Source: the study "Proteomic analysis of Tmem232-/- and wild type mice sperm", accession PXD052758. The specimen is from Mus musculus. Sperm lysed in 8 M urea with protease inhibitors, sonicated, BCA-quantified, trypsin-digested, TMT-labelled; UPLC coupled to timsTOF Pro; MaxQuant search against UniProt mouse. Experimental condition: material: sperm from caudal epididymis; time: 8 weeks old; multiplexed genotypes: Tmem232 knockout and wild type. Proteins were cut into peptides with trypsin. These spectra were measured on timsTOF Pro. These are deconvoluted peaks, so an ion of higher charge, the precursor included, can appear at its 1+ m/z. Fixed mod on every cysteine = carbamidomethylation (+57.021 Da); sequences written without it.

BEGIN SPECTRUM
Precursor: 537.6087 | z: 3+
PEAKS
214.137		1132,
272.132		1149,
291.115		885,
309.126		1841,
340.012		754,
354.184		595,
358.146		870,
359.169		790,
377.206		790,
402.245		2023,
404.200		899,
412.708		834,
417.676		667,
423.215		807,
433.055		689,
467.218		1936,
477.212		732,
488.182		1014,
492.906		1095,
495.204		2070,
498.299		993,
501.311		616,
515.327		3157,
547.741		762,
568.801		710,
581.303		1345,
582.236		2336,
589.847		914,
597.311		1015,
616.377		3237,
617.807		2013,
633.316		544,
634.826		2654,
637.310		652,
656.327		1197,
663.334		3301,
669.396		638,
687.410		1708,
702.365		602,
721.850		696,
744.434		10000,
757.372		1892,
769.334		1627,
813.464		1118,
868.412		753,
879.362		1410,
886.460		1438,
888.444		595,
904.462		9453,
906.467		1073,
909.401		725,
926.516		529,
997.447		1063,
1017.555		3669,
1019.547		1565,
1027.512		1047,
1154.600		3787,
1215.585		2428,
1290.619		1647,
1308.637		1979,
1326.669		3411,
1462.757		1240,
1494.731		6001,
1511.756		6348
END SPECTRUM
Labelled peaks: 744.434 is y7; 904.462 is y8; 1511.756 is y13; 1494.731 is y13-NH3; 1154.600 is y10; 1017.555 is y9; 663.334 is y12++; 616.377 is y5; 515.327 is y4; 634.826 is y11++; 402.245 is y3; 1308.637 is y12-NH3; 309.126 is internal GNH; 687.410 is y6; 886.460 is y8-H2O; 272.132 is y2-NH3; 498.299 is y4-NH3; 568.801 is y10-H2O++; 669.396 is y6-H2O; 354.184 is b6++
Candidates, best first:
- VWGNHLCGATLLNR: 99%
Modifications: only the fixed ones
Chemical formula: C70H111N23O19S
Error: -6.5 ppm
Intensity explained: 56%
Backbone bonds with an ion: 11 of 13
Source protein: Testisin (Prss21, Q9JHJ7)
Position in protein: 74-87
Order not shown by the fragments: L12-R14